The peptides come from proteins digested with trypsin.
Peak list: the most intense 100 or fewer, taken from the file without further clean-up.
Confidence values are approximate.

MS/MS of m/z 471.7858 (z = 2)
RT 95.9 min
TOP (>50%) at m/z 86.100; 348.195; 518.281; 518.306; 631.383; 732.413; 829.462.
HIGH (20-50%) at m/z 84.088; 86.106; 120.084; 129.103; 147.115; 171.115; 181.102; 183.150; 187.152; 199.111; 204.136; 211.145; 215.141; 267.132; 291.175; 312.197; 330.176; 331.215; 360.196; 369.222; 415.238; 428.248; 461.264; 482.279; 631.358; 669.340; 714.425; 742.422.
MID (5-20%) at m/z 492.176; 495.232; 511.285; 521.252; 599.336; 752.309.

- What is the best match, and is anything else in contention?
  IPTIGIGSGK, probability 0.99

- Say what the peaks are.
  86.100 -> immonium L/I | 129.103 -> y1-H2O | 147.115 -> y1 | 183.150 -> a2 | 204.136 -> y2 | 211.145 -> b2 | 312.197 -> b3 | 330.176 -> y4-H2O | 348.195 -> y4 | 415.238 -> y9(2+) | 461.264 -> y5 | 518.306 -> y6 | 631.383 -> y7 | 714.425 -> y8-H2O | 732.413 -> y8 | 829.462 -> y9

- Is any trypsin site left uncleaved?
  Count: 0.

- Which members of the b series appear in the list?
  b2 and b3.

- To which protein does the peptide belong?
  3-methyl-2-oxobutanoate hydroxymethyltransferase (panB, O25698, Helicobacter pylori), residues 203 to 212.

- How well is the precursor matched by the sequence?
  We calculate m/z 471.7846, so the error is +2.6 ppm.